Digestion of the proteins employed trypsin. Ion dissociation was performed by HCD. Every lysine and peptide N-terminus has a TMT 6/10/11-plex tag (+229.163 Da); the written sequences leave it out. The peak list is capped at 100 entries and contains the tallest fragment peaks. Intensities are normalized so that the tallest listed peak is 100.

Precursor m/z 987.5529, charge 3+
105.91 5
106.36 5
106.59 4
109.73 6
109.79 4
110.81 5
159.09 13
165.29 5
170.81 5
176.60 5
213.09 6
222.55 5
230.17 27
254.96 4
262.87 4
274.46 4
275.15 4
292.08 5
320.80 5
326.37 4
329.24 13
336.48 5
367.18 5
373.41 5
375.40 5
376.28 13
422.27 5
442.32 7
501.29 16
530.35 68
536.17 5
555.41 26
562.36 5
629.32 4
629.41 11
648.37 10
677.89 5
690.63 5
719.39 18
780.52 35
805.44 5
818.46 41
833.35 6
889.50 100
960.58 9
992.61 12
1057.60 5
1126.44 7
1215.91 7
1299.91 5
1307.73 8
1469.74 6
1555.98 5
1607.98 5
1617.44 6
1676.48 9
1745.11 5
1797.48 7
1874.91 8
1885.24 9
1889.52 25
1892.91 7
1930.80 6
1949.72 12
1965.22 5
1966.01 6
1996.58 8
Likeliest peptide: VLLPGAPDWQVFTPGETFFVPGK
ID confidence: 90%
Close rivals: -
Modified residues: only the fixed ones | Theoretical neutral mass: 2959.6253 Da | Precursor error: +3.9 ppm | Precursor neutral mass: 2959.637 Da
Identified fragments: 376.28 y1 | 530.35 y3 | 629.41 y4 | 1307.73 y10 | 329.24 b1 | 442.32 b2 | 555.41 b3 | 780.52 b6 | 992.61 b8 | 159.09 immonium W | 230.17 intact tag